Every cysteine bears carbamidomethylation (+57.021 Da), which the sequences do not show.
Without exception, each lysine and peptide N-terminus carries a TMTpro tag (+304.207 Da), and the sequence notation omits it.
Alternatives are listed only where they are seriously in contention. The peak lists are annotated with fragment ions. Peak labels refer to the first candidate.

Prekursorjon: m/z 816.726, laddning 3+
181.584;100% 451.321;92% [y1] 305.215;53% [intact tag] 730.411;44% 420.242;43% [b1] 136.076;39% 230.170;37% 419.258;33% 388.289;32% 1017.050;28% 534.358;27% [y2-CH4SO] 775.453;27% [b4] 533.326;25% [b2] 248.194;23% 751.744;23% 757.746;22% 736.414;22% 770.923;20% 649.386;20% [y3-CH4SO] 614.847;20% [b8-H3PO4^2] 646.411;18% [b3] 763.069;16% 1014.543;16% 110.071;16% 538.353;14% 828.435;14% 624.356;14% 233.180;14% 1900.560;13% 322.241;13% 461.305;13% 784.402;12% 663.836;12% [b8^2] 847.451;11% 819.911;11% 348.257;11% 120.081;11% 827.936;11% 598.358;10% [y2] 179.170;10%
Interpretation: DIIEIRS(ph)DLT(ph)DDM(ox)K
P(correct): 99%
Other contenders: none close
Formula: C85[13C]14H170N20[15N]4O40P2S | Intensity explained: 35% | Bonds covered: 7 of 13 | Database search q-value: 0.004 | Protein: SNF2 helicase, putative (PF3D7_0624600, C6KT82) | Protein's organism: Plasmodium falciparum | Neutral mass: 2447.156 Da | Order not fixed by the main ion series: I5-D8, L9-D12

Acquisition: The biological source of the sample is Plasmodium falciparum 3D7. The sample: strain: 3D7; material: schizonts; treatment: compound 2 for 2 h then washout for 15 min; extract: phosphopeptides (SMOAC TiO2 and Fe-NTA), high pH reversed-phase fraction; tmt mix: PKG-GFP control, pkg T695A and pkg T695E lines (rapamycin treated), 3 biological x 2 technical replicates; fraction: 4. Digestion: trypsin. Spectra from Orbitrap Eclipse, fragmentation method HCD.